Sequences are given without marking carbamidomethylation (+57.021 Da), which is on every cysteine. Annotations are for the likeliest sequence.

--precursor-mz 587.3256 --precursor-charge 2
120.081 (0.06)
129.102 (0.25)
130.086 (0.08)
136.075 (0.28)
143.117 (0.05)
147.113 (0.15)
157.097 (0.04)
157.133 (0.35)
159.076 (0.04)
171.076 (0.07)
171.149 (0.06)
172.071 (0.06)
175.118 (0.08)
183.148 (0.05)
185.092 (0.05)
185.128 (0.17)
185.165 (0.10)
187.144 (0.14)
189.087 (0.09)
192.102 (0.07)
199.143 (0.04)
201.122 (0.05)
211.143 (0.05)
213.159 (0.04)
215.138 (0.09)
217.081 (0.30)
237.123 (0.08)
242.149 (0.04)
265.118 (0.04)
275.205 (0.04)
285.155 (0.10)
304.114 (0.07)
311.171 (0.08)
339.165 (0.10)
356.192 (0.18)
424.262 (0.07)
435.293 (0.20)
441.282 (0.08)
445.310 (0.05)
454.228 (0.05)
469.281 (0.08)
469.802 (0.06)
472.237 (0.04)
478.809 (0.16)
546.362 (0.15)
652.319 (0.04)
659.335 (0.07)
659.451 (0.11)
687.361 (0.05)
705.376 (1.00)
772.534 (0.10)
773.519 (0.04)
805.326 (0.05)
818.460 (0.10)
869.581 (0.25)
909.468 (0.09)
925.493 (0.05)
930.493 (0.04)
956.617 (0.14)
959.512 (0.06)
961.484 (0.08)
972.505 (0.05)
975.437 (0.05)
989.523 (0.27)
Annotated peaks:
147.113,y1+ +K
705.376,y7+
818.460,y8+ +I
989.523,y10+ +GN
185.128,b2+ +AL
242.149,b3+ +G
356.192,b4+ +N
129.102,y1-H2O+
130.086,y1-NH3+
687.361,y7-H2O+
972.505,y10-NH3+
339.165,b4-NH3+
157.133,a2+
285.155,int LGN
472.237,int PSSSI
Sequence: ALGNIPSSSISK (strong)
Monoisotopic mass: 1172.6401 Da
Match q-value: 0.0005
Observed mass: 1172.637 Da
Apparently also in the isolation window: TDSPLLTGLKK/2 at m/z 586.85, with b2+ 217.081, y2+ 275.205, b3+ 304.114, y4+ 445.310, y5+ 546.362, y8+ 869.581, y9+ 956.617

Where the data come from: Protein digestion was performed with trypsin. The peptide ions were fragmented by HCD.